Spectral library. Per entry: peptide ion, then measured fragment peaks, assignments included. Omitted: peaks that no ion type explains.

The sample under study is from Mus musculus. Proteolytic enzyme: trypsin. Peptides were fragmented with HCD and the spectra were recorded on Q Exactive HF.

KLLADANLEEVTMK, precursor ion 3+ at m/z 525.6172
129.102 100 y1-18
130.086 36 y1-17
147.112 77 y1
278.152 53 y2
300.154 15 int. LAD
312.154 21 int. EVT-18
330.165 16 int. EVT
355.268 18 b3
379.199 66 y3
426.306 25 b4
478.268 29 y4
523.318 12 b5-18
541.333 50 b5
589.302 23 y5-18
607.309 74 y5
612.369 32 b6
709.382 27 b7-17
726.411 49 b7
736.351 60 y6
849.433 13 y7
Confidence: confident, 99%